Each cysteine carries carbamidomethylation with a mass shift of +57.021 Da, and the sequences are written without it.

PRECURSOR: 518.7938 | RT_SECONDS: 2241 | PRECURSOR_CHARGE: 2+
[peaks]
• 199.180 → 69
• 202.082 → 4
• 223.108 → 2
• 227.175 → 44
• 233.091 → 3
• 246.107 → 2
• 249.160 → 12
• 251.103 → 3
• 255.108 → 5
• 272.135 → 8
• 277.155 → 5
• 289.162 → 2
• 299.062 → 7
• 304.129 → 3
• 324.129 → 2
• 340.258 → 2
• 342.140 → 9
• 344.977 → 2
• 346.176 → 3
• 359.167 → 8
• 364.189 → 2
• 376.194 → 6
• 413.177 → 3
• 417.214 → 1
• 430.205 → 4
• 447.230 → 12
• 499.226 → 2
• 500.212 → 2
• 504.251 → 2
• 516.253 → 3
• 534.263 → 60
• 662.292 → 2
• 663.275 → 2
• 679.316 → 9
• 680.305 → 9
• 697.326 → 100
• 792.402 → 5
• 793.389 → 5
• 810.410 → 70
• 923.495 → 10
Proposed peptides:
* LLIYSASNR, probability 0.99
Modifications: none | Calculated monoisotopic mass: 1035.5713 Da | Matched intensity: 92% | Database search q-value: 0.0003 | Precursor neutral mass: 1035.573 Da
Matched peaks:
- 199.180: a(2)
- 202.082: int SN
- 223.108: int YS-CO
- 227.175: b(2)
- 233.091: int YS-H2O
- 246.107: int SAS
- 249.160: int IY-CO
- 251.103: int YS
- 272.135: y(2)-NH3
- 277.155: int IY
- 289.162: y(2)
- 340.258: b(3)
- 346.176: int IYS-H2O
- 359.167: y(3)-NH3
- 364.189: int IYS
- 376.194: y(3)
- 430.205: y(4)-NH3
- 447.230: y(4)
- 516.253: y(5)-H2O
- 534.263: y(5)
- 679.316: y(6)-H2O
- 680.305: y(6)-NH3
- 697.326: y(6)
- 792.402: y(7)-H2O
- 793.389: y(7)-NH3
- 810.410: y(7)
- 923.495: y(8)

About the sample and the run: Proteolytic enzyme: trypsin. The measurements used Q Exactive as the mass spectrometer and HCD for fragmentation.